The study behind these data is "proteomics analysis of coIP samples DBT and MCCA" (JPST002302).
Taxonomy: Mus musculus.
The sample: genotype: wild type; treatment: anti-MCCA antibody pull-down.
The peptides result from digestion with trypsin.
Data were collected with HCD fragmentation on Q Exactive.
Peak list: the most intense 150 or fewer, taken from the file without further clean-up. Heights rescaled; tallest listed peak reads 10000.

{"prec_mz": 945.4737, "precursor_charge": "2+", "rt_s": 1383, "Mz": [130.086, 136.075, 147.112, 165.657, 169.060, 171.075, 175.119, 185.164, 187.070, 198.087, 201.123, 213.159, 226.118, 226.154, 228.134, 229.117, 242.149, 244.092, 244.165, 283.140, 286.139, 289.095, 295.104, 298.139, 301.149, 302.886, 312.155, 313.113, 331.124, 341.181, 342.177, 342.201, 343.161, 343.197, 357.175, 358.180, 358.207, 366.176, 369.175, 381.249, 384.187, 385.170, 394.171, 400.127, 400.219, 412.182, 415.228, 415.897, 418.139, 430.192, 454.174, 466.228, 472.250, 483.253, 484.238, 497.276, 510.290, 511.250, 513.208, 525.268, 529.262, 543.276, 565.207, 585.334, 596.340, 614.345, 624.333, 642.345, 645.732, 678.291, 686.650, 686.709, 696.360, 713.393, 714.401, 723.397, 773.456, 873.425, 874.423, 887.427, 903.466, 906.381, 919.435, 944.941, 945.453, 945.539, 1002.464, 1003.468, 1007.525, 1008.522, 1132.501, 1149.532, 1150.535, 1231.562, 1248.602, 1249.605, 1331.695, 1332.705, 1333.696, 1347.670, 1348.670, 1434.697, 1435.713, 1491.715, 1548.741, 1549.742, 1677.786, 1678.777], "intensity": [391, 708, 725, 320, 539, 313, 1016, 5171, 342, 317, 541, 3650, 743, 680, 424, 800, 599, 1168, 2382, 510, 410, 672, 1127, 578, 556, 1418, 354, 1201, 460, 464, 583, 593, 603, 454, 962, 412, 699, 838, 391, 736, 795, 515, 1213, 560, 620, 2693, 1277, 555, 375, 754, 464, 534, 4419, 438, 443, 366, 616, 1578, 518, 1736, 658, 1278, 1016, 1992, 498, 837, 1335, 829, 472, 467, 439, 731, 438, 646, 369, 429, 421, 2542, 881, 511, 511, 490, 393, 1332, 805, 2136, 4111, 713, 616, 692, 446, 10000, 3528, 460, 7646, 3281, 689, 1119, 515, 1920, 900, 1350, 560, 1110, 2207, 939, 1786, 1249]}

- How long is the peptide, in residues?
  It has 18 residues.

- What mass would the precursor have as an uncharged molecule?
  1888.933 Da. Working: subtract the proton mass 1.00728 from the m/z, then multiply by 2.

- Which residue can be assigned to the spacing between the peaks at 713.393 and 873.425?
  For a gap of 160.032, the match is cysteine (C) with carbamidomethylation, with residue mass 160.031.

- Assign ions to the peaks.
  y10 = 1149.532, y11 = 1248.602, a2 = 185.164, y5 = 472.250, y9 = 1002.464, b2 = 213.159, y10 iso1 = 1150.535, y11 iso1 = 1249.605, y8 = 873.425, y2 = 244.165, y15 = 1548.741, y6 = 585.334, y12 = 1347.670, y16 = 1677.786, b6-H2O = 525.268, y13 = 1434.697, b7-H2O = 624.333, b6 = 543.276, y4 = 415.228, y16 iso1 = 1678.777, EGG internal = 244.092, y14 = 1491.715, FEC[+57.0215]Q internal = 565.207, y15 iso1 = 1549.742, y12 iso1 = 1348.670, y8 iso1 = 874.423, a7 = 614.345, b7 = 642.345, VE internal = 229.117, y1 = 147.112, y9 iso1 = 1003.468, y3 = 358.207, y2-H2O = 226.154, C[+57.0215]Q internal = 289.095, y7 = 713.393, VEGG internal = 343.161, QI internal = 242.149, b3 = 342.201, IGGN internal = 342.177, EC[+57.0215]Q-H2O internal = 400.127, GGSV internal = 301.149, VE-CO internal = 201.123, EG-H2O internal = 169.060, y3-NH3 = 341.181, EGGS internal = 331.124, GSVV internal = 343.197, y10-NH3 = 1132.501, y7-NH3 = 696.360, b8-H2O = 723.397, IGG internal = 228.134, VEG internal = 286.139, y1-NH3 = 130.086, EC[+57.0215]Q internal = 418.139, y7 iso1 = 714.401, EG internal = 187.070

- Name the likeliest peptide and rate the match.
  {"LVEGGSVVFEC[+57.0215]QIGGNPK": "99%"}

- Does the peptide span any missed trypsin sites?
  Missed sites: 0.

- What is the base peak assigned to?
  The ion y10 gives the peak at m/z 1149.532; it corresponds to the last 10 residues (FECQIGGNPK), charge 1+.

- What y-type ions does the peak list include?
  y1, y2, y3, y4, y5, y6, y7, y8, y9, y10, y11, y12, y13, y14, y15 and y16.

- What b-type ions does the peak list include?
  b2, b3, b6 and b7.